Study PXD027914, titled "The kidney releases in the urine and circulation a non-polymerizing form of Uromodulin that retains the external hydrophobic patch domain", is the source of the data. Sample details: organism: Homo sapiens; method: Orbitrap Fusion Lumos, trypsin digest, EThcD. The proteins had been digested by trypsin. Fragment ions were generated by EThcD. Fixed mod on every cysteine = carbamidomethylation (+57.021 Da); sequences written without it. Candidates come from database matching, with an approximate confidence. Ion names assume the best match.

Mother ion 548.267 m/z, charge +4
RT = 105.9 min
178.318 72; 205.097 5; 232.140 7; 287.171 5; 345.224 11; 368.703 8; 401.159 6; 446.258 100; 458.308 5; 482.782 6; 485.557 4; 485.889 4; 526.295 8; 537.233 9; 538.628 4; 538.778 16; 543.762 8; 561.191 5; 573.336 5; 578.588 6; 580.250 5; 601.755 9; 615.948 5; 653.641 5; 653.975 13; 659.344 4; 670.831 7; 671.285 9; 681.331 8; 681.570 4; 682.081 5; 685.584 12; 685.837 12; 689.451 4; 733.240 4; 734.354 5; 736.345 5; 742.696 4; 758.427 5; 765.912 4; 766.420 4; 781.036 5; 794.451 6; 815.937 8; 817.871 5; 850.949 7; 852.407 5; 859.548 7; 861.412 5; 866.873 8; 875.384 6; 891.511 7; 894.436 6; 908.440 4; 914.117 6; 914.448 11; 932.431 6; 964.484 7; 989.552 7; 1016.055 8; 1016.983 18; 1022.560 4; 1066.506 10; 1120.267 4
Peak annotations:
| m/z | ion |
|---|---|
| 232.140 | y2 +GR |
| 345.224 | y3 +L |
| 458.308 | y4 +L |
| 573.336 | y5 +D |
| 287.171 | y5(2+) |
| 368.703 | y6(2+) +Y |
| 989.552 | z9 |
| 758.427 | z14(2+) |
| 815.937 | z15(2+) +D |
| 964.484 | z17(2+) +HC |
| 671.285 | b12(2+) |
| 485.557 | b13(3+) +L |
| 866.873 | b15(2+) +YD |
| 615.948 | b16(3+) +L |
| 653.641 | b17(3+) +L |
| 401.159 | c3 +MDH |
| 561.191 | c4 +C |
| 733.240 | c6 +DG |
| 537.233 | c9(2+) +ALR |
| 601.755 | c10(2+) +E |
| 736.345 | c13(2+) +GVL |
| 817.871 | c14(2+) +Y |
| 875.384 | c15(2+) +D |
| 1016.983 | c18(2+) +LLG |
| 543.762 | p-H2O(4+) |
| 485.889 | b13(3+) 13C |
Leading candidate: MDHCDGALREGVLYDLLGR
Certainty: 99%
Modifications: only the fixed ones; Formula: C92H148N28O30S2; Calculated monoisotopic mass: 2189.0358 Da; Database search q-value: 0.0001; Measured neutral mass: 2189.039 Da; Residues whose order the peaks leave open: M1-D2, A7-R9, G11-V12